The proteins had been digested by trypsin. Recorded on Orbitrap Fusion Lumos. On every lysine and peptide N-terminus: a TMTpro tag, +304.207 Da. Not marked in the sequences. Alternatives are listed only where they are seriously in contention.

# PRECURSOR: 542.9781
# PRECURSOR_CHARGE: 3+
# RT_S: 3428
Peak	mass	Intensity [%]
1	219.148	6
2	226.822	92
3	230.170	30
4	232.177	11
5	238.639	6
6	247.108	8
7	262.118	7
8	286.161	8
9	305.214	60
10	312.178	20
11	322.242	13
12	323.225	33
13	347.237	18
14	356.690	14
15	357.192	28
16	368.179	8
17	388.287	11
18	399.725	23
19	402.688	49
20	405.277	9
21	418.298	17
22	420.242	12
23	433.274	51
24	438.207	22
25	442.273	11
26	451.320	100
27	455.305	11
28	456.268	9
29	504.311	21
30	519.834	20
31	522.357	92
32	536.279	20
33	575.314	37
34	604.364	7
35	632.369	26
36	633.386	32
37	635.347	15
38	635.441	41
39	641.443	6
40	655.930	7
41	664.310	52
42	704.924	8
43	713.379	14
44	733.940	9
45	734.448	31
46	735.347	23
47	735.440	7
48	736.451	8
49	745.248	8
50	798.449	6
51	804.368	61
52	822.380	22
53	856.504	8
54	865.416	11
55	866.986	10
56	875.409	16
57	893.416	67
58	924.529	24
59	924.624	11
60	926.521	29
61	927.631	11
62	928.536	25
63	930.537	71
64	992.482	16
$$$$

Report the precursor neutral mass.
1625.912 Da. Working: subtract the proton mass 1.00728 from the m/z, then multiply by 3.

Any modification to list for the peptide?
Yes, record deamidation on N1.

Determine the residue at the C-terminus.
That is lysine (K).

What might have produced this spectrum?
N[Deamidated]DEASAVLAK (99%)

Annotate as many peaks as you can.
451.320 y(1), 522.357 y(2), 635.441 y(3), 420.242 b(1), 664.310 b(3), 735.347 b(4), 822.380 b(5), 893.416 b(6), 992.482 b(7), 804.368 b(5)-H2O, 875.409 b(6)-H2O, 865.416 a(6), 305.214 whole tag

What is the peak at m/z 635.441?
mz=635.441; ion=y(3); description=the last 3 residues (LAK), charge 1+

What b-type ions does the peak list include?
b1, b3, b4, b5, b6 and b7.